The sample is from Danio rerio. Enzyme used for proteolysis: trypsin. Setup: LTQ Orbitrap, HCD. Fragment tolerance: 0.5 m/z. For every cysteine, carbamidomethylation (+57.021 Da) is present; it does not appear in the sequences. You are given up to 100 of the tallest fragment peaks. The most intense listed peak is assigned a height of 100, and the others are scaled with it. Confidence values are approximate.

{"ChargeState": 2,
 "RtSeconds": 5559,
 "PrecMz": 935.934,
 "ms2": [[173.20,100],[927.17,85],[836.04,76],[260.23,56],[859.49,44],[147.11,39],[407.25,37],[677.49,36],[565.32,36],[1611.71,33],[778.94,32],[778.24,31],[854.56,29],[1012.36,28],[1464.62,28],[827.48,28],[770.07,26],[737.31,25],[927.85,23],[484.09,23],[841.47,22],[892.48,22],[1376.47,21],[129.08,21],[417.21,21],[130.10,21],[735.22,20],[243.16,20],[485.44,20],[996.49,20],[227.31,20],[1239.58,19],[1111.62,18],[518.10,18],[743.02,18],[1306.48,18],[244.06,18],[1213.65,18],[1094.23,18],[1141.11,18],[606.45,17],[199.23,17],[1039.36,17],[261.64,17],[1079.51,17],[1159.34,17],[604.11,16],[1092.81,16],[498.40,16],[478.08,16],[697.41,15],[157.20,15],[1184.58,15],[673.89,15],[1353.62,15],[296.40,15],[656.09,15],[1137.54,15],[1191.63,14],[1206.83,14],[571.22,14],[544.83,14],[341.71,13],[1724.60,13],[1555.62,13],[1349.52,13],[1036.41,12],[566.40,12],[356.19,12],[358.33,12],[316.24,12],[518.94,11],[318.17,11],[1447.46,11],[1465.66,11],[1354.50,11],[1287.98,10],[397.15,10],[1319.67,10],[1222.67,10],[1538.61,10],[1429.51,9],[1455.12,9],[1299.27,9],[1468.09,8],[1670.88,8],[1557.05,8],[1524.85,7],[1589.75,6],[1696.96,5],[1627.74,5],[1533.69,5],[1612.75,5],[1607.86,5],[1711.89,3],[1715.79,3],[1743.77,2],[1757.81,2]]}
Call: TVDSDNQDHFFSAFLK
Confidence in the match: near certain
Theoretical neutral mass: 1869.8533 Da
Matched intensity: 50%
Bonds covered: 13 of 15
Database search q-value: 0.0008
Protein match: Apolipoprotein Bb, tandem duplicate 1 isoform X1 (apobb.1, A0A8M2B7H0)
Organism: Danio rerio
Measured neutral mass: 1869.853 Da
Order taken from the database: T1-V2, S4-D5
Ion assignments:
mz,ion
173.20,a2
927.17,precursor-18^2+
836.04,y14^2+
260.23,y2
859.49,y7
147.11,y1
407.25,y3
677.49,y11^2+
565.32,y5
1611.71,b14
778.24,y13^2+
1012.36,b9
1464.62,b13
841.47,y7-18
1376.47,b12-17
129.08,y1-18
243.16,y2-17
996.49,y8
1239.58,y10
1111.62,y9
518.10,b5
1306.48,b11
1159.34,b10
697.41,b12^2+
1353.62,y11
1555.62,y13
566.40,y5 iso1
316.24,b3
1465.66,b13 iso1
1354.50,y11 iso1
1670.88,y14
1612.75,b14 iso1